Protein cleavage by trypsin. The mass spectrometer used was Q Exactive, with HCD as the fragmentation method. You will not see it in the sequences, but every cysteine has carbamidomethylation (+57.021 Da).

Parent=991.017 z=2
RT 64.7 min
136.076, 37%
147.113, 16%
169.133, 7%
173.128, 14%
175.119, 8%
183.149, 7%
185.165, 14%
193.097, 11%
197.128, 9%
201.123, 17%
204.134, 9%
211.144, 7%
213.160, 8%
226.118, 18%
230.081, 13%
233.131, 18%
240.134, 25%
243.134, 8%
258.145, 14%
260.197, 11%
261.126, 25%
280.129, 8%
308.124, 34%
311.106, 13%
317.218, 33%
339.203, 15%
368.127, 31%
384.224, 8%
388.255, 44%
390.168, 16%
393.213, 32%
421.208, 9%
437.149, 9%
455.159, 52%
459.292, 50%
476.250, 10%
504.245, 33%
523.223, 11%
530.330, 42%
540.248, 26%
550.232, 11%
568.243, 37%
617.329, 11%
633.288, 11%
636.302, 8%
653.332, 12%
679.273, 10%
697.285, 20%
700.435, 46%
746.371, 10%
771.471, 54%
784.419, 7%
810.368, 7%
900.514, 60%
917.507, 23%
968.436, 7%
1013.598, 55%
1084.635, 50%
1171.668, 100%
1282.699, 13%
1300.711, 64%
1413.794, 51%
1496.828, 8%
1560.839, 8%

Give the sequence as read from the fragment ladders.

A precursor at m/z 991.017 with charge 2+ means a neutral mass of 1980.019 Da.

Starting from water plus a proton (19.018), the y series reads from the C-terminus:
y1 147.113: +128.095 = K
y2 260.197: +113.084 = L/I
y3 317.218: +57.021 = G
y4 388.255: +71.037 = A
y5 459.292: +71.037 = A
y6 530.330: +71.038 = A
y8 700.435: +170.105 = a gap, perhaps A + V, or G + L/I
y9 771.471: +71.036 = A
y10 900.514: +129.043 = E
y11 1013.598: +113.084 = L/I
y12 1084.635: +71.037 = A
y13 1171.668: +87.033 = S
y14 1300.711: +129.043 = E
y15 1413.794: +113.083 = L/I
y16 1560.839: +147.045 = M(+15.99)
The last y ion falls 420.19 short of MH+, which corresponds to a gap (residues unknown)

b series, reading in from the N-terminus, initial value a proton (1.007):
b2 201.123: +200.116 = a gap, perhaps L/I + S, or T + V
b3 258.145: +57.022 = G
b4 421.208: +163.063 = Y
b5 568.243: +147.035 = M(+15.99)
b7 810.368: +242.125 = a gap, perhaps E + L/I, or K + N
b9 968.436: +158.068 = a gap, perhaps A + S, or G + T

Combined: [gap 200.116]GYM[Oxidation]LESALEA[gap 170.105]AAAGLK. These steps give only the mass of each gap. L = Leu or Ile.

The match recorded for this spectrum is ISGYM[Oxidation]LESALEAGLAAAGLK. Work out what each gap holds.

IS weighs 200.116, for the gap of 200.116.
GL weighs 170.106, for the gap of 170.105.
Peptide mass: 1980.024 Da (calculated).

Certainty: 0.99
Marked peaks:
y13	1171.67
y14	1300.71
y10	900.51
y11	1013.60
y9	771.47
int SGYM[Oxidation]	455.16
y15	1413.79
y5	459.29
y12	1084.64
y8	700.44
y4	388.26
y6	530.33
imm Y	136.08
b5	568.24
int SGY	308.12
y3	317.22
b5-CH4SO	504.25
a4	393.21
int GYM[Oxidation]	368.13
a5	540.25
int M[Oxidation]L	261.13
b3-H2O	240.13
int M[Oxidation]L-CO	233.13
b2	201.12
y1	147.11
int M[Oxidation]LE	390.17
b3	258.15
a2	173.13
y14-H2O	1282.70
int YM[Oxidation]	311.11
y2	260.20
b5-H2O	550.23
b6-CH4SO	617.33
b7-CH4SO	746.37
b4	421.21
y16-CH4SO	1496.83
y16	1560.84
int LE	243.13
b9	968.44
b7	810.37